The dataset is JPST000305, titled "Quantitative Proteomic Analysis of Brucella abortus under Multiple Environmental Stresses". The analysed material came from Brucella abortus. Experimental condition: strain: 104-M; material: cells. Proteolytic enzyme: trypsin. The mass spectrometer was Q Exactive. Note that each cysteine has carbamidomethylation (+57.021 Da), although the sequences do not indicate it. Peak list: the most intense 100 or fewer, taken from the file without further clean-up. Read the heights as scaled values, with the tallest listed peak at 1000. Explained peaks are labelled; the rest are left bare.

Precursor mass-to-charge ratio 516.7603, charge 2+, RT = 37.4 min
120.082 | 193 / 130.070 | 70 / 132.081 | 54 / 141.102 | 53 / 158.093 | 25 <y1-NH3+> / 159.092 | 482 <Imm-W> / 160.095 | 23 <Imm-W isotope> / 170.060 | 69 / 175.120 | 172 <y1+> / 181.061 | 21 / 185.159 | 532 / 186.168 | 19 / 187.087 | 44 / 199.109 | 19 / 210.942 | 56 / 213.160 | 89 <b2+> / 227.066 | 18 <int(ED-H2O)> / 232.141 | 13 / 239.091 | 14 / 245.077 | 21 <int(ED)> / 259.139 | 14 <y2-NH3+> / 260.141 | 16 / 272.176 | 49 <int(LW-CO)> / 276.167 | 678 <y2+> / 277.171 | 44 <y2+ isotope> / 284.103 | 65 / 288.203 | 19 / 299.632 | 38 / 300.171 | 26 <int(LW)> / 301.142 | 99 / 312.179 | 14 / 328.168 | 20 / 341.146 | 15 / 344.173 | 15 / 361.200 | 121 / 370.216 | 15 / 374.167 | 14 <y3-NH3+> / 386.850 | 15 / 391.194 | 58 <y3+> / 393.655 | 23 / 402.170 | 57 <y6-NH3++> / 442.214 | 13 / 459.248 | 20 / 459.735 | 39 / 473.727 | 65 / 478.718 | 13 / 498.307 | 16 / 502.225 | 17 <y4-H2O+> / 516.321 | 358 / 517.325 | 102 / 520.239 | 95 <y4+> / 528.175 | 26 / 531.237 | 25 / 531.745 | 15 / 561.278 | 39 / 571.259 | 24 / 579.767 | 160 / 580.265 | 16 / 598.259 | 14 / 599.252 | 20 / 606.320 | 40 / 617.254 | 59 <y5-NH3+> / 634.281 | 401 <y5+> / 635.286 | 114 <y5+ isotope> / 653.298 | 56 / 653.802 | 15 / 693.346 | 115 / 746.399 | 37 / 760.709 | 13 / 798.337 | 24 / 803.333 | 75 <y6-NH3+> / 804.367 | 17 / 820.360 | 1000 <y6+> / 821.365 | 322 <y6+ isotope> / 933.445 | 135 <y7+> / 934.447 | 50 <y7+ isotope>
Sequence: VLWNEDTR
Probability correct: 0.99
Mods: none | Formula: C45H69N13O15 | Calculated mass: 1031.5036 Da | Precursor mass error: +2.4 ppm | Matched intensity: 58% | Bonds covered: 7 of 7 | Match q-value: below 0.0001